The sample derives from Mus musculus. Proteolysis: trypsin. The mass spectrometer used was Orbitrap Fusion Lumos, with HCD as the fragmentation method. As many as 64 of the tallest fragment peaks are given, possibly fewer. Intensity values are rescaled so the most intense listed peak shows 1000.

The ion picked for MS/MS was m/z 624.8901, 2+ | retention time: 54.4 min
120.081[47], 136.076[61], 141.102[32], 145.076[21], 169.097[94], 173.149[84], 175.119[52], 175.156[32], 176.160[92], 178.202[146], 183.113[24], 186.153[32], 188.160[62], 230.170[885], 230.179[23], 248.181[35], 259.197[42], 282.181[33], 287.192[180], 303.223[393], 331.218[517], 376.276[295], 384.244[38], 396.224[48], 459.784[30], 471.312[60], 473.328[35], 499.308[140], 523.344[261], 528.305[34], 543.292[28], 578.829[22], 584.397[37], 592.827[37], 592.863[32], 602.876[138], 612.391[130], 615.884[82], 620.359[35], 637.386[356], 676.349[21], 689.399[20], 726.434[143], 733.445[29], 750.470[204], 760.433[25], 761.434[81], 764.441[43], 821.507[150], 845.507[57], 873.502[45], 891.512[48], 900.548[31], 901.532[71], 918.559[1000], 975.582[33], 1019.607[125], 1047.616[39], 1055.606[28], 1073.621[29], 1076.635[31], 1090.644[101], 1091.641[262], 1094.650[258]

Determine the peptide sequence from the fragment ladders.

Precursor at m/z 624.8901 and 2+, hence neutral mass 1247.766 Da.

y ions: C-terminus first, starting mass water plus a proton (19.018):
y1 376.276: +357.258 = K(+229.16)
y2 523.344: +147.068 = F
y3 637.386: +114.042 = N
y4 750.470: +113.084 = L/I
y5 821.507: +71.037 = A
y6 918.559: +97.052 = P
From the end of the y ladder to the whole peptide (MH+): 330.21 = T with the terminal +229.16

b ions, from the N-terminus, starting at a proton (1.007):
b1 331.218: +330.211 = T with the terminal +229.16
b3 499.308: +168.090 = possibly A + P
b4 612.391: +113.083 = L/I
b5 726.434: +114.043 = N
b6 873.502: +147.068 = F
Interval from the last b ion to the full peptide (MH+ less H2O): 357.26 = K(+229.16)

The matched sequence, (+229.16)-TPALNFK(+229.16), has a theoretical mass of 1247.764 Da. The ladders do not distinguish L from I.

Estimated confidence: near certain, 99%
Assignments: {"F immonium": 120.081, "internal PA-CO": 141.102, "internal PA": 169.097, "intact tag": 230.170, "internal PAL": 282.181, "a1": 303.223, "b1": 331.218, "y1": 376.276, "internal PALN": 396.224, "y6²⁺": 459.784, "a3": 471.312, "b3": 499.308, "y2": 523.344, "internal PALNF": 543.292, "a4": 584.397, "b4": 612.391, "prec-H2O²⁺": 615.884, "y3-NH3": 620.359, "y3": 637.386, "b5": 726.434, "y4-NH3": 733.445, "y4": 750.470, "y5": 821.507, "a6": 845.507, "b6": 873.502, "y6-NH3": 901.532, "y6": 918.559}